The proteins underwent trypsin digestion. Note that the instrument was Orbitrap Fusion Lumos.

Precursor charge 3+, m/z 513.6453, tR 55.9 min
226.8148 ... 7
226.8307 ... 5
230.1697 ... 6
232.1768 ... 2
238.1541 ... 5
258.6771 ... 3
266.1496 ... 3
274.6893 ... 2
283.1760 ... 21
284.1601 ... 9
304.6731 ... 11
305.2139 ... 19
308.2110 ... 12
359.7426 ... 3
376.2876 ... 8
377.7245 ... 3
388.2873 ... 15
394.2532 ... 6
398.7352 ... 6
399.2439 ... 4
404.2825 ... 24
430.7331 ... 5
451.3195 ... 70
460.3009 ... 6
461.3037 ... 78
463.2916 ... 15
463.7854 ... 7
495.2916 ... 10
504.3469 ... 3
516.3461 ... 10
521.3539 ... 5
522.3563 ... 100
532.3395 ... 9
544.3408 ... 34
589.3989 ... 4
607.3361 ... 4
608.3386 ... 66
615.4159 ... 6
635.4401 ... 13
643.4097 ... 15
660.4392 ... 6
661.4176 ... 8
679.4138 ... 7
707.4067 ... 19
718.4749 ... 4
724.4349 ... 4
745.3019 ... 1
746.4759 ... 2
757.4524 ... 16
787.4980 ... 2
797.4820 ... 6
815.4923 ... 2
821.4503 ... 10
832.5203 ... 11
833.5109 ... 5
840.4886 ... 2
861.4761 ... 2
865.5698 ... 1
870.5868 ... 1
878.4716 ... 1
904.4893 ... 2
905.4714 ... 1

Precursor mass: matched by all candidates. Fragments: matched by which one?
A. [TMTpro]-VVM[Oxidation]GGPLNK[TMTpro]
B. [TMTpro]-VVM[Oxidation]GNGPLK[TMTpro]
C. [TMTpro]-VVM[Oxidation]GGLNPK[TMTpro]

B
Compare the matched b and y ions: 5 for A, 8 for B and 5 for C.

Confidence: 98%
Peak assignments: 305.2139 = cleaved tag, 359.7426 = y4++, 376.2876 = a1, 404.2825 = b1, 451.3195 = y1, 643.4097 = b4-CH4SO, 679.4138 = a4, 707.4067 = b4, 718.4749 = y4, 757.4524 = b5-CH4SO, 815.4923 = y5-NH3, 821.4503 = b5, 832.5203 = y5, 878.4716 = b6